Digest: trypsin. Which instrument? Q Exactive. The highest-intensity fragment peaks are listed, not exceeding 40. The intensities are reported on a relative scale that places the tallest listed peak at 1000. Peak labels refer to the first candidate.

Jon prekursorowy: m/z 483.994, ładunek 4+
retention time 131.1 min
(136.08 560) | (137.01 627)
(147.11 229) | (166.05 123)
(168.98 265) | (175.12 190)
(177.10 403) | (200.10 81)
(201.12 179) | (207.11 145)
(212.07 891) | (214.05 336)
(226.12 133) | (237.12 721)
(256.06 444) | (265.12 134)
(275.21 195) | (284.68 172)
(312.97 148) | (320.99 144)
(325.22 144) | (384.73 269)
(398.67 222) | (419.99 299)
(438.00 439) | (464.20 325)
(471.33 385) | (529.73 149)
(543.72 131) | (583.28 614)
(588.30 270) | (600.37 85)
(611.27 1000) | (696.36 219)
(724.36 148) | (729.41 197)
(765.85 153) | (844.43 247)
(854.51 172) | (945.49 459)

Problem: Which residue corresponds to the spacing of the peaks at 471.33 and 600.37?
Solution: The two peaks differ by 129.04; this matches glutamate (E), residue mass 129.04.

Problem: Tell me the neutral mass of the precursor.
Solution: First m/z − 1.00728, then × 4: 1931.947 Da.

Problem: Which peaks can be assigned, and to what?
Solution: 147.11 (y1+), 275.21 (y2+), 471.33 (y4+), 600.37 (y5+), 729.41 (y6+), 945.49 (y8+), 464.20 (b4+), 611.27 (b5+), 724.36 (b6+), 583.28 (a5+), 696.36 (a6+), 325.22 (int PVK), 136.08 (Y immonium)

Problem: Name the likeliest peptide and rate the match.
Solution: RGFCFITYTDEEPVKK
Confidence: very strong

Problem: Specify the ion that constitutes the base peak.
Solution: The peak at m/z 611.27 comes from b5+, that is, the first 5 residues (RGFCF), charge 1+.

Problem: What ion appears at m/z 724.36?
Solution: The peak at m/z 724.36 comes from b6+, that is, the first 6 residues (RGFCFI), charge 1+.

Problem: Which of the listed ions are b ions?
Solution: b4, b5 and b6.

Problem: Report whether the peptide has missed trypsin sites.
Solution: The missed-cleavage count is 2, with no cut after R1 and K15.